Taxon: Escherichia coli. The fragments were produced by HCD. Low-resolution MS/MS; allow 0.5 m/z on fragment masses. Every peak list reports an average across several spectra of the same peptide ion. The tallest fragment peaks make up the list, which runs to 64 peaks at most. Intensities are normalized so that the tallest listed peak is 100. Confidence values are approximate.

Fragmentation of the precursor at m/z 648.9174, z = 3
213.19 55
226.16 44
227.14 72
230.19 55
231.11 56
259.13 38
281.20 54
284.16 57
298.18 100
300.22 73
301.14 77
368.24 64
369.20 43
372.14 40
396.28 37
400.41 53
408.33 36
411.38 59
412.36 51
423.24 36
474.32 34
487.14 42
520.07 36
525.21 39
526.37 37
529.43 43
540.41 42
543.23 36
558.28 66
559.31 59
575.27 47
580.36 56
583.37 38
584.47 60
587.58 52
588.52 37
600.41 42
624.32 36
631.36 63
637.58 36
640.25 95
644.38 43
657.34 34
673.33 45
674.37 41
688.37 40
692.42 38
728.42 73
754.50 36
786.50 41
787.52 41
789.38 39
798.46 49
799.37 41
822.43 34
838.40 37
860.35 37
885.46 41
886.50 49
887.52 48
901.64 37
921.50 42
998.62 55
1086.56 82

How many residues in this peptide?
Length: 22 residues.

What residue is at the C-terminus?
M, that is, methionine.

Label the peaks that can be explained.
* 281.20 = y(2) +MM
* 583.37 = y(6)
* 640.25 = y(7) +G
* 885.46 = y(10) +GGM
* 230.19 = b(2) +ND
* 301.14 = b(3) +A
* 372.14 = b(4) +A
* 600.41 = b(6) +DL
* 657.34 = b(7) +G
* 728.42 = b(8) +A

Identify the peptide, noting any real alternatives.
NDAADLGAAGGM[Oxidation]GGMGGMGGMM
Match probability: 0.95

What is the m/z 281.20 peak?
m/z 281.20 = y(2); the last 2 residues (MM), charge 1+.